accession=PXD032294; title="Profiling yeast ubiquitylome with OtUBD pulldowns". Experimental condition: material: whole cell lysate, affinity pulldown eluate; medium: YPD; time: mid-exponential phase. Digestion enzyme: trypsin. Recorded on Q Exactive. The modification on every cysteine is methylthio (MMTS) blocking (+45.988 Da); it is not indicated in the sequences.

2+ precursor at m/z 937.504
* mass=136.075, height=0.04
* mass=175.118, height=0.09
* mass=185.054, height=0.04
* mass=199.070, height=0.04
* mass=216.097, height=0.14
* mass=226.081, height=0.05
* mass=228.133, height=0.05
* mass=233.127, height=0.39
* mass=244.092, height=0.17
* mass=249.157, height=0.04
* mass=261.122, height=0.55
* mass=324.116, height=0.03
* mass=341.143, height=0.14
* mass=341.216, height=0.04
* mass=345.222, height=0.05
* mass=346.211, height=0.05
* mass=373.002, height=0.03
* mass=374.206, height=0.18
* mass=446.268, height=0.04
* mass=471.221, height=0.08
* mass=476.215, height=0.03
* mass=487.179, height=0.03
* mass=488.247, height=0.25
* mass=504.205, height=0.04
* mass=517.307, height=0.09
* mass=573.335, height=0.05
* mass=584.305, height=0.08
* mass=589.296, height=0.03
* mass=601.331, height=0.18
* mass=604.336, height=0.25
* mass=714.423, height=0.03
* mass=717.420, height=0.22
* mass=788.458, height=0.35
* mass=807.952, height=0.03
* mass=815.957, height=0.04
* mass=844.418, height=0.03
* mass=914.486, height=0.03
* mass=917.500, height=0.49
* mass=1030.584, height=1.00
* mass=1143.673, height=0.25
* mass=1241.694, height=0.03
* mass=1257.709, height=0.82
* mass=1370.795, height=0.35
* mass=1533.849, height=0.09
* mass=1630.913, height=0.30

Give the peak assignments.
m/z 175.118: y1+ +R
m/z 345.222: y3+ +GL
m/z 446.268: y4+ +T
m/z 517.307: y5+ +A
m/z 604.336: y6+ +S
m/z 717.420: y7+ +L
m/z 788.458: y8+ +A
m/z 917.500: y9+ +E
m/z 1030.584: y10+ +L
m/z 1143.673: y11+ +I
m/z 1257.709: y12+ +N
m/z 1370.795: y13+ +I
m/z 1533.849: y14+ +Y
m/z 1630.913: y15+ +P
m/z 815.957: y15++
m/z 244.092: b2+ +NE
m/z 341.143: b3+ +P
m/z 504.205: b4+ +Y
m/z 844.418: b7+ +INI
m/z 226.081: b2-H2O+
m/z 324.116: b3-NH3+
m/z 487.179: b4-NH3+
m/z 216.097: a2+
m/z 476.215: a4+
m/z 228.133: int IN
m/z 233.127: int PY-CO
m/z 261.122: int PY
m/z 341.216: int INI
m/z 374.206: int PYI
m/z 488.247: int PYIN
m/z 601.331: int PYINI
m/z 136.075: immonium Y

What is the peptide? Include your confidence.
NEPYINILEALSATGLR
Conf.: confident
Other possibilities: none

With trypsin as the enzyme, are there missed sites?
Missed sites: 0.

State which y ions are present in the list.
y1, y3, y4, y5, y6, y7, y8, y9, y10, y11, y12, y13, y14 and y15.

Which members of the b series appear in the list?
b2, b3, b4 and b7.